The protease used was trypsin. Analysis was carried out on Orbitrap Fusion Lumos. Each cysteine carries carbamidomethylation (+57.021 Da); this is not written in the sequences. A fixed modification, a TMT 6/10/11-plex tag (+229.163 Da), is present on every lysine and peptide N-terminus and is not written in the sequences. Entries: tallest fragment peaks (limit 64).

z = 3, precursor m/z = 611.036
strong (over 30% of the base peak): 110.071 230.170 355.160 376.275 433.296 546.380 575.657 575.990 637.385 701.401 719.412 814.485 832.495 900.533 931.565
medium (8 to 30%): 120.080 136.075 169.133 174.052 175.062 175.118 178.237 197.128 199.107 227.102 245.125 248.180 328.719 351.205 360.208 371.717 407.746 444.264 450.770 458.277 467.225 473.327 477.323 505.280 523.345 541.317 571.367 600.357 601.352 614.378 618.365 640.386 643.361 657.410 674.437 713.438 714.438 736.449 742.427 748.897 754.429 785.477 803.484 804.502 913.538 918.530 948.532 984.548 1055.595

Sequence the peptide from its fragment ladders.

Given a precursor m/z of 611.036 and a charge of 3+, the neutral mass equals 1830.086 Da.

y ladder, read from the C-terminal end, beginning with water plus a proton (19.018):
y1 376.275: +357.257 = K(+229.16)
y2 433.296: +57.021 = G
y3 546.380: +113.084 = L/I
y4 674.437: +128.057 = Q
y5 803.484: +129.047 = E
y6 900.533: +97.049 = P
Last y ion to whole peptide (MH+): 930.56 = residues not identified by this step

From a start of one proton (1.007), the b ions read from the N-terminal end:
b 505.280: +504.273 = a gap that could be F + Q, or M(+15.99) + Q, after taking off the terminal +229.16
b 618.365: +113.085 = L/I
b 719.412: +101.047 = T
b 832.495: +113.083 = L/I
b 931.565: +99.070 = V

Partial sequence: (504.273 Da)LTLVPEQLGK. Each L may be isoleucine.

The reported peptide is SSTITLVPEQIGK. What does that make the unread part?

504.273: (+229.16)-SST, 504.275 by calculation
Its calculated mass is 1830.087 Da, and the precursor gives 1830.086.

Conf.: secure
Identified fragments:
  169.13 int. VP-28
  197.13 int. VP
  199.11 int. PE-28
  227.10 int. PE
  230.17 cleaved tag
  355.16 int. PEQ
  376.28 y1
  433.30 y2
  450.77 y6^2
  505.28 b3
  546.38 y3
  600.36 b4-18
  618.37 b4
  657.41 y4-17
  674.44 y4
  701.40 b5-18
  714.44 y11^2
  719.41 b5
  785.48 y5-18
  803.48 y5
  804.50 a6
  814.49 b6-18
  832.50 b6
  900.53 y6
  931.57 b7